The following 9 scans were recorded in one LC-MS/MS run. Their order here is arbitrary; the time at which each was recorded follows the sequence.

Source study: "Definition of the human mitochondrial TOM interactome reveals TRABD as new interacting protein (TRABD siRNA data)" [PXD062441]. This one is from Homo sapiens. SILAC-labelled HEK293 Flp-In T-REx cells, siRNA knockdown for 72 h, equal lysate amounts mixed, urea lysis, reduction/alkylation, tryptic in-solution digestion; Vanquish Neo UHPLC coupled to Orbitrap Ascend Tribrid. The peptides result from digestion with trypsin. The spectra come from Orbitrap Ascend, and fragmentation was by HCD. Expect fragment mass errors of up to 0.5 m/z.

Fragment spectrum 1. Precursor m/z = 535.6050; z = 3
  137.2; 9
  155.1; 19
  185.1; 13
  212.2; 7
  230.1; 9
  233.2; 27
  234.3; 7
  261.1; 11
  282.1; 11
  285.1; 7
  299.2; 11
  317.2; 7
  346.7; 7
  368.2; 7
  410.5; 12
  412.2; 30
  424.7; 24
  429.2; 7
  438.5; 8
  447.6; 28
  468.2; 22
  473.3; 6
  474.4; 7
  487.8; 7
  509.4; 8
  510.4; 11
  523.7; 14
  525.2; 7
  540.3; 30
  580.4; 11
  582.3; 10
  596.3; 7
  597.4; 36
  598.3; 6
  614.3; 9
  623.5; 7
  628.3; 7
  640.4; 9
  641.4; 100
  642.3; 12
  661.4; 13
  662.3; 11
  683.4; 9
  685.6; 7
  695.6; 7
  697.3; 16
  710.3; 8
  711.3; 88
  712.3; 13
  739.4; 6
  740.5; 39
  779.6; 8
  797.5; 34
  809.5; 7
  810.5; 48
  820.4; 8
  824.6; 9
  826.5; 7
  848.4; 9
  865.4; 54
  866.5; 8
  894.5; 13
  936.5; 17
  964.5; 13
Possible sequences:
* R[+10.0083]DWENPGVTQLNR[+10.0083] [very strong, 99%]
Fragment annotation: 185.1 y1, 299.2 y2, 412.2 y3, 540.3 y4, 641.4 y5, 740.5 y6, 797.5 y7, 894.5 y8, 282.1 b2, 468.2 b3, 711.3 b5, 865.4 b7, 964.5 b8, 848.4 b7-NH3, 683.4 a5, 597.4 b10++ or b4, 642.3 y5 M+1, 712.3 b5 M+1, 866.5 b7 M+1
Recorded at 37.8 min

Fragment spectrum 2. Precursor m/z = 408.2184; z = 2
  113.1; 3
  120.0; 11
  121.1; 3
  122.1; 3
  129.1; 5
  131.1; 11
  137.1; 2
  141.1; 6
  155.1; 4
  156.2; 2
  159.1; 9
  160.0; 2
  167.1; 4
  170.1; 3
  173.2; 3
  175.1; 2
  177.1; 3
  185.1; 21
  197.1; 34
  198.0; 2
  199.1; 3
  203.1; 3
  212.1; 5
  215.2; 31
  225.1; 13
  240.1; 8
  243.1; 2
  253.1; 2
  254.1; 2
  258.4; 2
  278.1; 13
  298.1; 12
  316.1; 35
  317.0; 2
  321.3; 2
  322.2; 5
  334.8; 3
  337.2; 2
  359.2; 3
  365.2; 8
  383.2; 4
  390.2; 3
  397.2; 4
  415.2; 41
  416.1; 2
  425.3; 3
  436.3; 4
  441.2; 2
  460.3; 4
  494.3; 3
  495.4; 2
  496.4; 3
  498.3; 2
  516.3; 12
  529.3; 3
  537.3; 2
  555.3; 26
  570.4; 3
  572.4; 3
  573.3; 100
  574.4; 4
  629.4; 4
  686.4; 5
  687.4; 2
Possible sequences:
* ELGTVMR[+10.0083] [very strong, 99%]
Fragment annotation: 185.1 y1, 316.1 y2, 415.2 y3, 516.3 y4, 573.3 y5, 686.4 y6, 243.1 b2, 167.1 y1-H2O, 298.1 y2-H2O, 397.2 y3-H2O, 555.3 y5-H2O, 278.1 y5-H2O++, 225.1 b2-H2O, 383.2 b4-H2O, 215.2 a2, 416.1 y3 M+1, 574.4 y5 M+1, 687.4 y6 M+1
Recorded at 24.3 min

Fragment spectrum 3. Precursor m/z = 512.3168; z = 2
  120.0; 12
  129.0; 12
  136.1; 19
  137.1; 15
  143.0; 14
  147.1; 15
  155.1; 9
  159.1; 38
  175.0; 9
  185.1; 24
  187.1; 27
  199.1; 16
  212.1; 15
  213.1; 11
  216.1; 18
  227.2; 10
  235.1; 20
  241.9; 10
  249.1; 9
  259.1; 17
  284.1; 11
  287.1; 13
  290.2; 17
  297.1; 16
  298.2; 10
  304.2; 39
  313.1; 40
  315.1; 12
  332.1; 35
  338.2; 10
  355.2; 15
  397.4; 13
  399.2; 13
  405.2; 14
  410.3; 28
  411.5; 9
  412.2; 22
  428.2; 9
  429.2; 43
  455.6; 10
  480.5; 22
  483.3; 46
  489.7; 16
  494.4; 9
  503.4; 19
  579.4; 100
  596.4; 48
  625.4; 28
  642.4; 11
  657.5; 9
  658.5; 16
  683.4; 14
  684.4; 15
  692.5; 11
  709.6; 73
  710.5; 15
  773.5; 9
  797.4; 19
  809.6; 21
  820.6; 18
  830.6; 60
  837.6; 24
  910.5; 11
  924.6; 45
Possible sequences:
* VSQLLAVTGK[+8.0142] [very strong, 99%]
Fragment annotation: 155.1 y1, 212.1 y2, 313.1 y3, 412.2 y4, 483.3 y5, 596.4 y6, 709.6 y7, 355.2 y7++, 837.6 y8, 924.6 y9, 187.1 b2, 315.1 b3, 428.2 b4, 579.4 y6-NH3, 692.5 y7-NH3, 410.3 b4-H2O, 159.1 a2, 287.1 a3, 503.4 parent-H2O++, 411.5 b4-H2O M+1, 710.5 y7 M+1
Recorded at 38.6 min

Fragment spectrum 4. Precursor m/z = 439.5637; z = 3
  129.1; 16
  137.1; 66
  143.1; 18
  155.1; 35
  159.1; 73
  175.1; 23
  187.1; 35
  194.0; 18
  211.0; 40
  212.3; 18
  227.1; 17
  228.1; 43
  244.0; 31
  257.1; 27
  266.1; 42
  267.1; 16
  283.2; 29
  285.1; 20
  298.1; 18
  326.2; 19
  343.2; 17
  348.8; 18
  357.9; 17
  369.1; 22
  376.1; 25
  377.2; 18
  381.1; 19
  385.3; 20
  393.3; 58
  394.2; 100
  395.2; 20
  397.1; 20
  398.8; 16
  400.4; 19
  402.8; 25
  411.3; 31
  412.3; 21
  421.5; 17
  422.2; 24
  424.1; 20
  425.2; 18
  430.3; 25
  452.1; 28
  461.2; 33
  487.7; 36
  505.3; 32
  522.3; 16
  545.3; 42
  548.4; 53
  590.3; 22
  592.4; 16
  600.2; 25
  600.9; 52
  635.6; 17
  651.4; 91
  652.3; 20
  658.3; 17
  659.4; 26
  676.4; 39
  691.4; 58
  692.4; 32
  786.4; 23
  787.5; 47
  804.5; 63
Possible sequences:
* VQDAVQQHQQK[+8.0142] [very strong, 99%]
Fragment annotation: 155.1 y1, 283.2 y2, 411.3 y3, 548.4 y4, 676.4 y5, 804.5 y6, 402.8 y6++, 487.7 y8++, 545.3 y9++, 228.1 b2, 343.2 b3, 257.1 b5++, 385.3 b7++, 137.1 y1-H2O, 659.4 y5-NH3
Recorded at 11.9 min

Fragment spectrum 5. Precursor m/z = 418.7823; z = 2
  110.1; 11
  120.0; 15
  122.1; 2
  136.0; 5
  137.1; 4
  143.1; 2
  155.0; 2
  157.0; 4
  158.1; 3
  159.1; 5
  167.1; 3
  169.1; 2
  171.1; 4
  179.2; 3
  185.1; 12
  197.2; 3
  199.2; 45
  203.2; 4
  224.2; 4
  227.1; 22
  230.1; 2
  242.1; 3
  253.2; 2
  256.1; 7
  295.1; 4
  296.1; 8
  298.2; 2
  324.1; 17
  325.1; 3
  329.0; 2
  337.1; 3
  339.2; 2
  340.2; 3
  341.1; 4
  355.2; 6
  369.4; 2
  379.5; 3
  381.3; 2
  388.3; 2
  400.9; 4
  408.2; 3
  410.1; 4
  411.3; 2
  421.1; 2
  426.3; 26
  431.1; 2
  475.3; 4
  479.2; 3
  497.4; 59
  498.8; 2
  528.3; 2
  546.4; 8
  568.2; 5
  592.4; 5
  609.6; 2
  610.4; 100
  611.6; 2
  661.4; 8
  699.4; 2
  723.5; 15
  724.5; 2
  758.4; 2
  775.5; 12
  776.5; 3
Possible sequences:
* LLLAALGR[+10.0083] [very strong, 99%]
Fragment annotation: 185.1 y1, 242.1 y2, 355.2 y3, 426.3 y4, 497.4 y5, 610.4 y6, 723.5 y7, 227.1 b2, 340.2 b3, 167.1 y1-H2O, 224.2 y2-H2O, 199.2 a2, 611.6 y6 M+1, 724.5 y7 M+1
Recorded at 52.3 min

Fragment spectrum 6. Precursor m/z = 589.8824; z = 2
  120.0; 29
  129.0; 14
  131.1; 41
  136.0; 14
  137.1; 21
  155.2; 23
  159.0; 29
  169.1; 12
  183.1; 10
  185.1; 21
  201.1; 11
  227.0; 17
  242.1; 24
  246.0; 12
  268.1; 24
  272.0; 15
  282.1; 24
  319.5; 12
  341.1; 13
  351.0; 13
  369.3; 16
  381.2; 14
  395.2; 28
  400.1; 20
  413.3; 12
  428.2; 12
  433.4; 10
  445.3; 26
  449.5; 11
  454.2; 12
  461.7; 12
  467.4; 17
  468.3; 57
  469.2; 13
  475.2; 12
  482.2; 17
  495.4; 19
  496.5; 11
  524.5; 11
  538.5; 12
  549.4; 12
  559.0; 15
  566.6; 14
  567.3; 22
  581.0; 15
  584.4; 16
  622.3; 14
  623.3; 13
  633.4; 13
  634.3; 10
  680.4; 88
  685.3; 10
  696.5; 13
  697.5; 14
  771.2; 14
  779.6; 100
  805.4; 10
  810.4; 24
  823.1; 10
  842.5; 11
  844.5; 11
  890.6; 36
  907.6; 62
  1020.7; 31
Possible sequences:
* SALQVLVSILK[+8.0142] [very strong, 99%]
Fragment annotation: 155.2 y1, 268.1 y2, 381.2 y3, 468.3 y4, 567.3 y5, 680.4 y6, 779.6 y7, 907.6 y8, 454.2 y8++, 1020.7 y9, 159.0 b2, 272.0 b3, 400.1 b4, 137.1 y1-H2O, 549.4 y5-H2O, 482.2 b5-NH3, 131.1 a2, 584.4 a6, 581.0 parent-H2O++, 469.2 y4 M+1
Recorded at 72.7 min

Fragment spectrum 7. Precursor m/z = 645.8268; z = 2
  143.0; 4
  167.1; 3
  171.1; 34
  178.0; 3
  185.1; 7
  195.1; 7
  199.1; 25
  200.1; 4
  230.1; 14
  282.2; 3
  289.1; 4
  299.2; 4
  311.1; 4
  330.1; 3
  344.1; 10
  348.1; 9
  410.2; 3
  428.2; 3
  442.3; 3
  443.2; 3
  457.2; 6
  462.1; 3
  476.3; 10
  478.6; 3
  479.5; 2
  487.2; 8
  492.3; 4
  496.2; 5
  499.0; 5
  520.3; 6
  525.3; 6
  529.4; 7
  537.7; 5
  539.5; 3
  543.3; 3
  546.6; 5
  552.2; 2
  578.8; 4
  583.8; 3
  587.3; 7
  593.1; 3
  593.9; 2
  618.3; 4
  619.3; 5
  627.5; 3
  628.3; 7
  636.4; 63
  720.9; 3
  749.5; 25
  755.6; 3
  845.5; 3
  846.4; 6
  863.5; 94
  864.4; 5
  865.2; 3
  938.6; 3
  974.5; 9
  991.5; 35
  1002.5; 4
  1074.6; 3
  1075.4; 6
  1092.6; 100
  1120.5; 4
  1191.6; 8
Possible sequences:
* VVTQNIC[+57.0215]QYR[+10.0083] [very strong, 99%]
Fragment annotation: 185.1 y1, 348.1 y2, 476.3 y3, 636.4 y4, 749.5 y5, 863.5 y6, 991.5 y7, 1092.6 y8, 1191.6 y9, 199.1 b2, 428.2 b4, 167.1 y1-H2O, 618.3 y4-H2O, 619.3 y4-NH3, 846.4 y6-NH3, 974.5 y7-NH3, 1074.6 y8-H2O, 1075.4 y8-NH3, 282.2 b3-H2O, 410.2 b4-H2O, 525.3 b5-NH3, 171.1 a2, 627.5 a6, 864.4 y6 M+1
Recorded at 30.7 min

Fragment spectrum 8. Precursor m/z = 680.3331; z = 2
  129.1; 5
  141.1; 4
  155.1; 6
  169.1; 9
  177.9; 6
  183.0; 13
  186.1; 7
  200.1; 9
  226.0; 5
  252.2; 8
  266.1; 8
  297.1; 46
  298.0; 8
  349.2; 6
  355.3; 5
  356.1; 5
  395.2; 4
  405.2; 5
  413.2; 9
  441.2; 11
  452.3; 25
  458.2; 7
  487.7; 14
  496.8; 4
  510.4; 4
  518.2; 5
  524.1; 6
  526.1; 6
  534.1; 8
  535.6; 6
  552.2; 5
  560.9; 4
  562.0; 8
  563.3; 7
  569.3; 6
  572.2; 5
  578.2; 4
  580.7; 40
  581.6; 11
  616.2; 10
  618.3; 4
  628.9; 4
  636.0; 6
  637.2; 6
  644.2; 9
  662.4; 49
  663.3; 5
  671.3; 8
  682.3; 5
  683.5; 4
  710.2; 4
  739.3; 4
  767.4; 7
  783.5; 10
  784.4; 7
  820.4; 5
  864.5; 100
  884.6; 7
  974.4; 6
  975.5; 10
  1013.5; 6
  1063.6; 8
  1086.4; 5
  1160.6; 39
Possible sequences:
* AQPAQPADEPAEK[+8.0142] [very strong, 99%]
Fragment annotation: 155.1 y1, 355.3 y3, 452.3 y4, 767.4 y7, 864.5 y8, 496.8 y9++, 1063.6 y10, 1160.6 y11, 580.7 y11++, 200.1 b2, 297.1 b3, 974.4 y9-H2O, 975.5 y9-NH3, 487.7 y9-H2O++, 183.0 b2-NH3
Recorded at 17.7 min

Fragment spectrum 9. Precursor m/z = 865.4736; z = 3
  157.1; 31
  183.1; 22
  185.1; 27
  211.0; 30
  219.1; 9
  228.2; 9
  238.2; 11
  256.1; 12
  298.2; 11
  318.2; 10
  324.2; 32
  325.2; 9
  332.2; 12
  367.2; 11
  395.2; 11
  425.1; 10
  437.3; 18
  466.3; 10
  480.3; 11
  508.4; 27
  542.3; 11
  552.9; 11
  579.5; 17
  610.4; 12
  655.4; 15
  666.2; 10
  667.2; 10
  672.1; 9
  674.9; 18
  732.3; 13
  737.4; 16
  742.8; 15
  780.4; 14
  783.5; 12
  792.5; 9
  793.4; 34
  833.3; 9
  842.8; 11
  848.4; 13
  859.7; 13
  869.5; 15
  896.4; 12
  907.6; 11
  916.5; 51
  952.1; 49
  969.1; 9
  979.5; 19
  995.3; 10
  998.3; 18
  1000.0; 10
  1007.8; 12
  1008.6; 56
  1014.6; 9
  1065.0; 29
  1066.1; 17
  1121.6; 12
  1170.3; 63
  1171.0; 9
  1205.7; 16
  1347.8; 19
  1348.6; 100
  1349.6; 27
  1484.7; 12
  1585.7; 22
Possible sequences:
* ALAPLLLAFVTK[+8.0142]PNSALESC[+57.0215]SFAR[+10.0083] [very strong, 99%]
Fragment annotation: 737.4 y6, 979.5 y8, 1348.6 y12, 674.9 y12++, 1484.7 y13, 742.8 y13++, 1585.7 y14, 793.4 y14++, 916.5 y16++, 952.1 y17++, 1008.6 y18++, 1065.0 y19++, 1121.6 y20++, 466.3 b5, 579.5 b6, 848.4 y7-H2O, 907.6 y16-H2O++, 157.1 a2, 228.2 a3, 185.1 y1 or b2, 238.2 b3-H2O or y2-H2O, 256.1 y2 or b3, 1170.3 y21++ or b22++, 1205.7 y22++ or b23++, 859.7 parent-H2O+++, 1349.6 y12 M+1
Recorded at 73.1 min